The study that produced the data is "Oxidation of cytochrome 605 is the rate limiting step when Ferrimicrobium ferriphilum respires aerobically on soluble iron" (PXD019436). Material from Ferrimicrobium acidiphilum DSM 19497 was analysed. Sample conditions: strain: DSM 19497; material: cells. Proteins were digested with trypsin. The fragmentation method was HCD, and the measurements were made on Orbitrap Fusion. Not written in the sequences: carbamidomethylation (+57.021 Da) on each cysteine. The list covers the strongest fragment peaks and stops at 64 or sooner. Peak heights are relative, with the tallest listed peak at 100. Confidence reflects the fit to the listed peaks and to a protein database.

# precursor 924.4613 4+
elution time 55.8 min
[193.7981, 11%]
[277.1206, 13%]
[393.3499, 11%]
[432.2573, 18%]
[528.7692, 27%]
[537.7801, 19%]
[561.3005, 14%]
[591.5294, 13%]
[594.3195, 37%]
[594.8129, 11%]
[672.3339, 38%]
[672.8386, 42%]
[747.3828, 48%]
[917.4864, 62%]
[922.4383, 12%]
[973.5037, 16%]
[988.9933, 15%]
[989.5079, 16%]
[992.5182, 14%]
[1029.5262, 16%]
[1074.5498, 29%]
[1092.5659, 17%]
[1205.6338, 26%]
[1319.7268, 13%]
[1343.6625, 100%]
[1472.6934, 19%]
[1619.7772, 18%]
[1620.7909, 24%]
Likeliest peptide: RLFNMVETTILDGTQWAVFEPN(deam)DVGLWEGVTR, highly likely
Mods: deamidation on N22 | Elemental formula: C167H252N42O51S | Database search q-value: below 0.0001 | Protein: Phage tail sheath protein (FEAC_28460, A0A0D8FR14) | Residues: 420-451 | Neutral mass: 3693.816 Da
Peaks accounted for: FE internal (277.1206); y(4) (432.2573); b(9)-H2O^2 (537.7801); y(5) (561.3005); b(10)-H2O^2 (594.3195); b(10)-NH3^2 (594.8129); y(12)^2 (672.3339); y(12)^2 M+1 (672.8386); y(6) (747.3828); y(8) (917.4864); b(8)-H2O (973.5037); b(17)^2 (988.9933); b(18)-H2O^2 (1029.5262); b(9)-H2O (1074.5498); b(9) (1092.5659); b(10) (1205.6338); y(12) (1343.6625); y(13) (1472.6934); y(14) (1619.7772); y(14) M+1 (1620.7909)